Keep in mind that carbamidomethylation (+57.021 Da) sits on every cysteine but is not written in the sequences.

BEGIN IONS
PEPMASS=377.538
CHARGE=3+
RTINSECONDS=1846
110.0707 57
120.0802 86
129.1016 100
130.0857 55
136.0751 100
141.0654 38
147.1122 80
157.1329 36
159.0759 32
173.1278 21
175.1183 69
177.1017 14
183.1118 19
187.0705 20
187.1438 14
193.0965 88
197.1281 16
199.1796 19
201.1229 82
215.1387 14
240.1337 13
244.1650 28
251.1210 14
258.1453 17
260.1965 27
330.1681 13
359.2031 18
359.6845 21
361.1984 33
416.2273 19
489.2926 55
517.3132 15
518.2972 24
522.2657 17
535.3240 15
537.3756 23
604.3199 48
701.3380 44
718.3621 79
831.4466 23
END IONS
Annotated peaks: 718.36 -> y5; 175.12 -> y1; 489.29 -> y3; 604.32 -> y4; 701.34 -> y5-NH3; 157.13 -> a2; 361.20 -> y2; 831.45 -> y6; 359.68 -> y5++; 416.23 -> y6++
Peptide call: LADLNDKWR
Posterior probability: 99%
PTMs: none | Molecular formula: C50H79N15O15 | Theoretical neutral mass: 1129.5880 Da | Cleavages seen: 6 of 8 | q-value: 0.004 | Precursor neutral mass: 1129.592 Da

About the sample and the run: The proteins underwent trypsin digestion. For these measurements the instrument was Orbitrap Fusion Lumos.